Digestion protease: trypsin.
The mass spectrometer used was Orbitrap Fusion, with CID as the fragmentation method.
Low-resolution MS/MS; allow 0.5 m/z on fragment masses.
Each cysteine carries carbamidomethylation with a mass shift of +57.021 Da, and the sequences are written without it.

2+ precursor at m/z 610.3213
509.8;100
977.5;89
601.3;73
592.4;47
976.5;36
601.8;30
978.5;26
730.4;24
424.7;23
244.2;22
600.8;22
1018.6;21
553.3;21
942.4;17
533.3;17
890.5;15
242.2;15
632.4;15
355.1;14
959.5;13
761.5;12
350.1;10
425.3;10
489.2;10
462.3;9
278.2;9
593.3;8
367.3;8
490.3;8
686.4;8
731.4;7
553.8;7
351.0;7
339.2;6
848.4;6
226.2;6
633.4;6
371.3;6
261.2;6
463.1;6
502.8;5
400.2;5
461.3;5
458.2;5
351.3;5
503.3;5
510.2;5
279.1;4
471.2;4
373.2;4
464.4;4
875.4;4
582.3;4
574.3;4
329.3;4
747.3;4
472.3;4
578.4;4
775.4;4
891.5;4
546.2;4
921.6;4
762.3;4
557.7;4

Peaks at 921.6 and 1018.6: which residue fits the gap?
The gap comes to 97.0. The residue that fits is proline (P), residue mass 97.1.

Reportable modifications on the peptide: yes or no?
Nope.

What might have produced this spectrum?
NSPSSHPLGVPK (fairly confident)

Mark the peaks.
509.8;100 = y_10++
977.5;89 = ?
601.3;73 = precursor-H2O++
592.4;47 = ?
976.5;36 = b_10
601.8;30 = ?
978.5;26 = ?
730.4;24 = y_7-NH3
424.7;23 = ?
244.2;22 = y_2
600.8;22 = ?
1018.6;21 = y_10
553.3;21 = y_11++
942.4;17 = ?
533.3;17 = ?
890.5;15 = ?
242.2;15 = ?
632.4;15 = ?
355.1;14 = ?
959.5;13 = b_10-NH3
761.5;12 = ?
350.1;10 = ?
425.3;10 = ?
489.2;10 = ?
462.3;9 = ?
278.2;9 = ?
593.3;8 = ?
367.3;8 = ?
490.3;8 = ?
686.4;8 = ?
731.4;7 = y_7-NH3 iso1
553.8;7 = ?
351.0;7 = ?
339.2;6 = ?
848.4;6 = ?
226.2;6 = y_2-H2O
633.4;6 = ?
371.3;6 = ?
261.2;6 = ?
463.1;6 = ?
502.8;5 = ?
400.2;5 = y_4
461.3;5 = y_9++
458.2;5 = ?
351.3;5 = ?
503.3;5 = ?
510.2;5 = ?
279.1;4 = ?
471.2;4 = ?
373.2;4 = ?
464.4;4 = ?
875.4;4 = ?
582.3;4 = a_6
574.3;4 = ?
329.3;4 = ?
747.3;4 = ?
472.3;4 = ?
578.4;4 = ?
775.4;4 = ?
891.5;4 = ?
546.2;4 = ?
921.6;4 = y_9
762.3;4 = ?
557.7;4 = ?